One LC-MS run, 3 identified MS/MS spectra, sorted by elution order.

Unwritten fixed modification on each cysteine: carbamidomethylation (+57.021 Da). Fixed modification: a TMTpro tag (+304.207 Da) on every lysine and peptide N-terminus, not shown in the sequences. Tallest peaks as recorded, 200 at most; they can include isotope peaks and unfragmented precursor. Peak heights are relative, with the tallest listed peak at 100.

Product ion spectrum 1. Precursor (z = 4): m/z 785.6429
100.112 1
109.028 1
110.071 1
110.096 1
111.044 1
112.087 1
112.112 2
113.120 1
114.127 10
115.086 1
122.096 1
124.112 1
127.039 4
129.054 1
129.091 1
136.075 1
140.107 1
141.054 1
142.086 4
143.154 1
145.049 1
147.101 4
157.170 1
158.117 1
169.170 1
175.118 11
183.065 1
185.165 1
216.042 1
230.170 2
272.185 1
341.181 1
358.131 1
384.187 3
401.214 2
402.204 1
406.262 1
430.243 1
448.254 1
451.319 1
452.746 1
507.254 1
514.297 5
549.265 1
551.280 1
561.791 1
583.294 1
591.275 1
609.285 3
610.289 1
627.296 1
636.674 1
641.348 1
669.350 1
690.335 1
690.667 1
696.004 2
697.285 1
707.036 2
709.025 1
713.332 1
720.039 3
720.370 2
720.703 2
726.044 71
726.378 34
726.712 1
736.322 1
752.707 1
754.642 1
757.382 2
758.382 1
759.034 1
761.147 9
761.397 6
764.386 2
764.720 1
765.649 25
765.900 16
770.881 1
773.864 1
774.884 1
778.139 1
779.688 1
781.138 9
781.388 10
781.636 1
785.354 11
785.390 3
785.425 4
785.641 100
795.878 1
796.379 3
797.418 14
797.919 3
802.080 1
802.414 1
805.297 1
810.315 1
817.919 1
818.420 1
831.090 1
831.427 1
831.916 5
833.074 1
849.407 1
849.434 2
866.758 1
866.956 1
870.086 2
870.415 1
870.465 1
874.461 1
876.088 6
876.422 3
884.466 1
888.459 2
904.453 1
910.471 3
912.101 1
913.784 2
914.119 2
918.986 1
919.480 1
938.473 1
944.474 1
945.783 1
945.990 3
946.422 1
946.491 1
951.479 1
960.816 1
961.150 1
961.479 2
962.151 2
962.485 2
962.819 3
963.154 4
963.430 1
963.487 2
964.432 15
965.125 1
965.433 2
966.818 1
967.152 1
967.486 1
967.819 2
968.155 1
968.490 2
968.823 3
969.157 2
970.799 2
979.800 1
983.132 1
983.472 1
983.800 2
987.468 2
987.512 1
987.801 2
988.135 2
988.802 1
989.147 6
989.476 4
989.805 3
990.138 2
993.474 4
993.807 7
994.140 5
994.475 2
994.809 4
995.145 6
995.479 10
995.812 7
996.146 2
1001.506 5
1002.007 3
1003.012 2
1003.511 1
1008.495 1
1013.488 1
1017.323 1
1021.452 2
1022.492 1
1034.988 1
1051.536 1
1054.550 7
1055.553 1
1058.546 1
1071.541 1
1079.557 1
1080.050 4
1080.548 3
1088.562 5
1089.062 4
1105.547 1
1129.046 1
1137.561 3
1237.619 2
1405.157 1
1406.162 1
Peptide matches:
* TY(ph)SIDGPNASRPQSARPSINEIPER (confidence 99%)
Calculated monoisotopic mass: 3138.5420 Da
Peak assignments: 112.087 -> Imm-R-NH3, 136.075 -> Imm-Y, 175.118 -> y1, 216.042 -> Imm-Y(ph), 384.187 -> y3-NH3, 401.214 -> y3, 406.262 -> b1, 514.297 -> y4, 636.674 -> y17^3, 641.348 -> y11^2, 696.004 -> b16^3, 707.036 -> y19^3, 726.044 -> y20^3, 726.378 -> y20^3 M+1, 726.712 -> y20^3 M+2, 736.322 -> b3, 757.382 -> y6, 758.382 -> y6 M+1, 761.147 -> parent-H3PO4^4, 761.397 -> parent-H3PO4^4 M+1, 764.386 -> y21^3, 764.720 -> y21^3 M+1, 773.864 -> b11^2, 781.138 -> parent-H2O^4, 781.388 -> parent-NH3^4, 781.636 -> parent-NH3^4 M+1, 785.641 -> parent^4, 797.418 -> y14^2, 797.919 -> y14^2 M+1, 802.080 -> y22^3, 802.414 -> y22^3 M+1, 831.090 -> y23^3, 831.427 -> y23^3 M+1, 833.074 -> b20^3, 849.407 -> b4, 866.956 -> y15-NH3^2, 870.465 -> y7, 876.088 -> b21^3, 876.422 -> b21^3 M+1, 910.471 -> y16-NH3^2, 912.101 -> y24^3, 913.784 -> b22^3, 914.119 -> b22^3 M+1, 918.986 -> y16^2, 919.480 -> y16^2 M+1, 945.990 -> y17-NH3^2, 946.422 -> b5-H2O, 946.491 -> y17-NH3^2 M+1, 964.432 -> b5, 965.433 -> b5 M+1, 989.147 -> b24^3, 989.476 -> b24^3 M+1, 989.805 -> b24^3 M+2, 990.138 -> b24^3 M+3, 1021.452 -> b6, 1034.988 -> b16-NH3^2, 1051.536 -> y19-NH3^2, 1054.550 -> y9, 1055.553 -> y9 M+1, 1079.557 -> y20-H2O^2, 1080.050 -> y20-NH3^2, 1080.548 -> y20-NH3^2 M+1, 1088.562 -> y20^2, 1089.062 -> y20^2 M+1, 1137.561 -> y21-NH3^2, 1237.619 -> y23-NH3^2

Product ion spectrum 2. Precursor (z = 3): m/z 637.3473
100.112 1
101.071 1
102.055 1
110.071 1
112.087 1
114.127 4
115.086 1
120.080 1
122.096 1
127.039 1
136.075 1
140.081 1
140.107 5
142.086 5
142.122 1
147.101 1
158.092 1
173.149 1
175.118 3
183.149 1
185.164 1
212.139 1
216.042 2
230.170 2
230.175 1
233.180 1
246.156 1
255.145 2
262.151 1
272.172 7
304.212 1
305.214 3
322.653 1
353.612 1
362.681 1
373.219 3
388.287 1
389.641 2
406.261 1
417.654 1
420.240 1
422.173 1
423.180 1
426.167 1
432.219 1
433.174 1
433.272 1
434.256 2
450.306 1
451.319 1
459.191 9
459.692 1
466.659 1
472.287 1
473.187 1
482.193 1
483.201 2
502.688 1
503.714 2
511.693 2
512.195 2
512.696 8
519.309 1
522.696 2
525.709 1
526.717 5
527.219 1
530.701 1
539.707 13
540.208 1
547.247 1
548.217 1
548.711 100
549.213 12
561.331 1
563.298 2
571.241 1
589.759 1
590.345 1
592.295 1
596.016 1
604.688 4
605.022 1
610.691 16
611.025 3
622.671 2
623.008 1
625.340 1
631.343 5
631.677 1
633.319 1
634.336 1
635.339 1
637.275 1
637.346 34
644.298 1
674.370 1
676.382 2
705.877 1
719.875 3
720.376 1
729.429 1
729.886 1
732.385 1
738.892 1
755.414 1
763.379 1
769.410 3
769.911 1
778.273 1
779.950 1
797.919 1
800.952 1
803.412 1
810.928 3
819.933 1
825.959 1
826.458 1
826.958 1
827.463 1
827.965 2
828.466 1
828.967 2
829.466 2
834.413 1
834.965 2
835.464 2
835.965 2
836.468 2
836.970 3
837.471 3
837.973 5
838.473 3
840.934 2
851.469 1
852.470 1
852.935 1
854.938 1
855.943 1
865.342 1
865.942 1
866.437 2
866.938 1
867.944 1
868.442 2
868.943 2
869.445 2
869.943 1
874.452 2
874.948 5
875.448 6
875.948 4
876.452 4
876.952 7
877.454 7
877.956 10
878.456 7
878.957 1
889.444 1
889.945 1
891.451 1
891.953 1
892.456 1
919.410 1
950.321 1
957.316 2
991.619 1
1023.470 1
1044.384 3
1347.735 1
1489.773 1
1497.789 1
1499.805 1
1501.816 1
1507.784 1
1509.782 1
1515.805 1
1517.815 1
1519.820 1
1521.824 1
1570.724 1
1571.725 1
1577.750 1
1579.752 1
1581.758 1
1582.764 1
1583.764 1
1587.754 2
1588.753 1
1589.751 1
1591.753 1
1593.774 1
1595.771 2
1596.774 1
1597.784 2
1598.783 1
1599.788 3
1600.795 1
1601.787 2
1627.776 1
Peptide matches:
* EELY(ph)SKVTPR (confidence 90%)
Calculated monoisotopic mass: 1909.0207 Da
Peak assignments: 102.055 -> Imm-E, 112.087 -> Imm-R-NH3, 136.075 -> Imm-Y, 158.092 -> y1-NH3, 175.118 -> y1, 216.042 -> Imm-Y(ph), 255.145 -> y2-NH3, 272.172 -> y2, 305.214 -> tag ion, 373.219 -> y3, 406.261 -> a1, 434.256 -> b1, 472.287 -> y4, 563.298 -> b2, 604.688 -> parent-H3PO4^3, 605.022 -> parent-H3PO4^3 M+1, 631.343 -> parent-H2O^3, 631.677 -> parent-H2O^3 M+1, 637.346 -> parent^3, 674.370 -> y8^2, 676.382 -> b3, 719.875 -> b6^2, 720.376 -> b6^2 M+1, 729.886 -> y9-H2O^2, 738.892 -> y9^2, 769.410 -> b7^2, 769.911 -> b7^2 M+1, 810.928 -> b8-H2O^2, 819.933 -> b8^2, 919.410 -> b4, 991.619 -> y6, 1347.735 -> y8

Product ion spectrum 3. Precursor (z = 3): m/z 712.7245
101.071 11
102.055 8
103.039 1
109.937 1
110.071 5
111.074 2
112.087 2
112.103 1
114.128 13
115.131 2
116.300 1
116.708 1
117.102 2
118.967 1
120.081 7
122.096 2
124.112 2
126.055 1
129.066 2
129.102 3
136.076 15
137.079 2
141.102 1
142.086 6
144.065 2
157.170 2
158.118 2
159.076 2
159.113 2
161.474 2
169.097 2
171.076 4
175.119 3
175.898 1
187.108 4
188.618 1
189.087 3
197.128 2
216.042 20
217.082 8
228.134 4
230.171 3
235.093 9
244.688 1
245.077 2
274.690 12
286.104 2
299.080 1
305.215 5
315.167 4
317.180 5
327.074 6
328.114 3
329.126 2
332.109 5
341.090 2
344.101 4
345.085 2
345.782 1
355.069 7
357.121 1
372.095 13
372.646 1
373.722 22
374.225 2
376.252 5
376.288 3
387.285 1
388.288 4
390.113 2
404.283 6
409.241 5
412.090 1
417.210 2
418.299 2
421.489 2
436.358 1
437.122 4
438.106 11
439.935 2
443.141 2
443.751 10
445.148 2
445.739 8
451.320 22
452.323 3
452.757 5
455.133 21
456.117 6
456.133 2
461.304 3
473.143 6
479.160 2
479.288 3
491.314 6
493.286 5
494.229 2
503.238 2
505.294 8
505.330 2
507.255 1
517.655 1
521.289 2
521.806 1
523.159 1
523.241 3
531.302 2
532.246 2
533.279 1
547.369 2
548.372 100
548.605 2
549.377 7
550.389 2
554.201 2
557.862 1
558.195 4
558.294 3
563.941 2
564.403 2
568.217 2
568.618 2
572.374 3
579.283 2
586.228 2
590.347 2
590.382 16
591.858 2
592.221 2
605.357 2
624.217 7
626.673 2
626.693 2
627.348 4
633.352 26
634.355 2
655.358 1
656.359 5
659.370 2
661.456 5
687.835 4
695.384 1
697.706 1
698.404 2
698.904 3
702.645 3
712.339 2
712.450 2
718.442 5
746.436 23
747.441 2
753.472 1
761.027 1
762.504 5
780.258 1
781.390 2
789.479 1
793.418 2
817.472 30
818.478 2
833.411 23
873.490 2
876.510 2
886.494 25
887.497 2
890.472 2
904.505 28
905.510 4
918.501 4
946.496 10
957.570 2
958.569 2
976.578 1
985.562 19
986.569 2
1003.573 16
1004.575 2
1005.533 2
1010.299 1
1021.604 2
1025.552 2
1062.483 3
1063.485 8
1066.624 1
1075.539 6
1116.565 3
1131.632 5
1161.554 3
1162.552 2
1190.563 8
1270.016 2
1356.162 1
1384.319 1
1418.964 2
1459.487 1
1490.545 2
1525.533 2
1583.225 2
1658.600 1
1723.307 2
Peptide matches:
* AEQLASVQY(ph)TLPK (confidence 99%)
Calculated monoisotopic mass: 2135.1525 Da
Peak assignments: 101.071 -> Imm-Q, 102.055 -> Imm-E, 136.076 -> Imm-Y, 137.079 -> Imm-Y M+1, 159.076 -> internal AS, 159.113 -> internal SV-CO, 169.097 -> internal SV-H2O, 187.108 -> internal SV, 216.042 -> Imm-Y(ph), 228.134 -> internal VQ, 274.690 -> y2^2, 305.215 -> tag ion, 315.167 -> internal SVQ, 327.074 -> internal Y(ph)T-H2O, 344.101 -> internal QY(ph)-CO, 345.085 -> internal Y(ph)T, 372.095 -> internal QY(ph), 376.252 -> b1, 451.320 -> y1, 452.323 -> y1 M+1, 455.133 -> internal QY(ph)T-H2O, 456.133 -> internal QY(ph)T-H2O M+1, 473.143 -> internal QY(ph)T, 505.294 -> b2, 548.372 -> y2, 549.377 -> y2 M+1, 558.195 -> internal SVQY(ph), 558.294 -> y6-H2O^2, 586.228 -> internal QY(ph)TL, 605.357 -> a3, 633.352 -> b3, 634.355 -> b3 M+1, 661.456 -> y3, 718.442 -> a4, 746.436 -> b4, 747.441 -> b4 M+1, 762.504 -> y4, 789.479 -> a5, 817.472 -> b5, 818.478 -> b5 M+1, 876.510 -> a6, 886.494 -> b6-H2O, 887.497 -> b6-H2O M+1, 904.505 -> b6, 905.510 -> b6 M+1, 985.562 -> b7-H2O, 986.569 -> b7-H2O M+1, 1003.573 -> b7, 1004.575 -> b7 M+1, 1005.533 -> y5, 1116.565 -> y6-NH3, 1131.632 -> b8

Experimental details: Species: Homo sapiens. The sample: strain: Panc 04.03; material: pancreatic cancer cells. enzyme=trypsin. Data were collected with HCD fragmentation on Orbitrap Exploris 480.